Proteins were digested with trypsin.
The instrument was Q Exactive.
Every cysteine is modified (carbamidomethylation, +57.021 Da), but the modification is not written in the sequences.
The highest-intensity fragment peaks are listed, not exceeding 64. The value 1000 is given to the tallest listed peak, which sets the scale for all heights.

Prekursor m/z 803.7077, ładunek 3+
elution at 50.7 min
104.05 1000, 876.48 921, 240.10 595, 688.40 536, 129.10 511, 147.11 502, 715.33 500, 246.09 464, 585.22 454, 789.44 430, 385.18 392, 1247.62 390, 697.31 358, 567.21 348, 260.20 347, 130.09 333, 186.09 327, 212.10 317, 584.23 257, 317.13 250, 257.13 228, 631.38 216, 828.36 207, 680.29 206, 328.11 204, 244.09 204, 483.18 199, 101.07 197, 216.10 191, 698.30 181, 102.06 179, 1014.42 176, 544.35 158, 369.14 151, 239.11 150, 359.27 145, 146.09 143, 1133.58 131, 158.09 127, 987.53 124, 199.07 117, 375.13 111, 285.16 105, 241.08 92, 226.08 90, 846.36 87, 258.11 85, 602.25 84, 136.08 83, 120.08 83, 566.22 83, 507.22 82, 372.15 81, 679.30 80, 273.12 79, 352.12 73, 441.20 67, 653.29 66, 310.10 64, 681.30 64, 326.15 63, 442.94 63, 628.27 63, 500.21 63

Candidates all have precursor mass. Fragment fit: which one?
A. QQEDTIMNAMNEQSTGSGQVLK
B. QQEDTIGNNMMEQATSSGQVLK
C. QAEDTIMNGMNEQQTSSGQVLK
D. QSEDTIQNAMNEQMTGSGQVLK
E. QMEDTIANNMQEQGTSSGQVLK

A; QQEDTIMNAMNEQSTGSGQVLK. How many b and y ions match? 14 for A, 8 for B, 5 for C, 8 for D and 7 for E.

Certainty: 99%
Fragment ions:
147.11  y1
260.20  y2
359.27  y3
544.35  y5
631.38  y6
688.40  y7
789.44  y8
876.48  y9
1133.58  y11
1247.62  y12
257.13  b2
602.25  b5
715.33  b6
846.36  b7
129.10  y1-H2O
130.09  y1-NH3
239.11  b2-H2O
240.10  b2-NH3
369.14  b3-NH3
483.18  b4-H2O
584.23  b5-H2O
585.22  b5-NH3
697.31  b6-H2O
698.30  b6-NH3
828.36  b7-H2O
1014.42  b9-NH3
101.07  a1
158.09  internal-NA-CO
186.09  internal-NA
216.10  internal-QS
226.08  internal-NE-H2O
244.09  internal-NE
246.09  internal-MN
258.11  internal-QE
273.12  internal-SGQ
285.16  internal-GQV
317.13  internal-MNA
372.15  internal-NEQ
375.13  internal-MNE
102.06  E immonium
104.05  M immonium